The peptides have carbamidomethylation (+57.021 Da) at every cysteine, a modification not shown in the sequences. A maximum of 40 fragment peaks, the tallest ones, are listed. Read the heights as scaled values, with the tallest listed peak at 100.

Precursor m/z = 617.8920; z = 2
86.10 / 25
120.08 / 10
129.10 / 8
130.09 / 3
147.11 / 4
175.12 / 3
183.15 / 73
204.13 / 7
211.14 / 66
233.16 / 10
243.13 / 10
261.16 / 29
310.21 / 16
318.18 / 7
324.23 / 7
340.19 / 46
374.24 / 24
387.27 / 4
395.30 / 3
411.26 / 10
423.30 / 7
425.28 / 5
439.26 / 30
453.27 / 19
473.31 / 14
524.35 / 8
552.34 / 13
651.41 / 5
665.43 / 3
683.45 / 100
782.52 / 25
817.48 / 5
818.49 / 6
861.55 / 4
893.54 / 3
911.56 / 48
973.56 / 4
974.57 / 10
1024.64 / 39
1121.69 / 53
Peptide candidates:
1. LPLEVPIVIGGK (very high)
Molecular formula: C59H103N13O15; Calculated mass: 1233.7697 Da; Backbone bonds with an ion: 10 of 11; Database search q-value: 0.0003; Neutral mass: 1233.769 Da; Order taken from the database: P6-I7
Fragment matches:
imm L/I 86.10
y1-H2O+ 129.10
y1-NH3+ 130.09
y1+ 147.11
a2+ 183.15
y2+ 204.13
b2+ 211.14
internal LE 243.13
y3+ 261.16
internal VPI 310.21
b3+ 324.23
internal PLE 340.19
y4+ 374.24
internal PIVI 423.30
a4+ 425.28
internal PLEV 439.26
b4+ 453.27
y5+ 473.31
a5+ 524.35
b5+ 552.34
y7+ 683.45
y8+ 782.52
b8+ 861.55
y9-H2O+ 893.54
y9+ 911.56
y10+ 1024.64
y11+ 1121.69

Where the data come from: The sample was prepared from Verticillium dahliae JR2. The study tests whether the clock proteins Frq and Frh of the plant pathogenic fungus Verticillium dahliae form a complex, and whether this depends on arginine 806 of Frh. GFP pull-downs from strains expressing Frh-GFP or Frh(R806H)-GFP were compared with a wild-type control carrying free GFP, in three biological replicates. Sample details: strain: JR2; material: mycelium; medium: simulated xylem medium; time: 2 days; extract: GFP pull-down eluate. Proteolysis: trypsin. The mass spectrometer used for acquisition was Q Exactive HF. Where isotope peaks gave a fragment's charge, it was converted to its singly charged m/z.